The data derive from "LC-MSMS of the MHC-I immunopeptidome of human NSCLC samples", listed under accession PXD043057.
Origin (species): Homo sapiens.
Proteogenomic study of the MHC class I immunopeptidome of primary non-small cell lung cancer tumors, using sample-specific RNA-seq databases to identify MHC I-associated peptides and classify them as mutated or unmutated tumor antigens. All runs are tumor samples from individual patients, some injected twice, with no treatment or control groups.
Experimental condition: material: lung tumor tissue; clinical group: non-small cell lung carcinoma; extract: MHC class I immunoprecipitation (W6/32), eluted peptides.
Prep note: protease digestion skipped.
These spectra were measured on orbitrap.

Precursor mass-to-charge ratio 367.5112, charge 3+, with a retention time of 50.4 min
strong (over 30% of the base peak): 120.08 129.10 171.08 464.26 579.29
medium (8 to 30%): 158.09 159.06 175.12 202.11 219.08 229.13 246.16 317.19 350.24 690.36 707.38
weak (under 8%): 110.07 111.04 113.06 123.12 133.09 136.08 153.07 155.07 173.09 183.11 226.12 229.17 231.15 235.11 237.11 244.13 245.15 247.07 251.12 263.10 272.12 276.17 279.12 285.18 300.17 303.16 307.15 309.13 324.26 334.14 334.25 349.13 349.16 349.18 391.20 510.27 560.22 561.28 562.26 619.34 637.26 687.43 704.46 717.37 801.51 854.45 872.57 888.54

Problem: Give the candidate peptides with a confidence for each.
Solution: DMFKDFAAR
Assignment confidence: 0.99
Competing matches: none

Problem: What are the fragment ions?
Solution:
175.12 → y(1)
246.16 → y(2)
317.19 → y(3)
464.26 → y(4)
579.29 → y(5)
707.38 → y(6)
854.45 → y(7)
247.07 → b(2)
637.26 → b(5)
158.09 → y(1)-NH3
229.13 → y(2)-NH3
300.17 → y(3)-NH3
561.28 → y(5)-H2O
562.26 → y(5)-NH3
690.36 → y(6)-NH3
219.08 → a(2)
235.11 → DF-CO internal
244.13 → KD internal
263.10 → DF internal
276.17 → FK internal
334.14 → DFA internal
391.20 → FKD internal
120.08 → immonium F

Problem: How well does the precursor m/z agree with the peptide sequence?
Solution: Since the calculated m/z is 367.5113, the error works out to -0.3 ppm.

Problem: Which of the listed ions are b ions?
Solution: b2 and b5.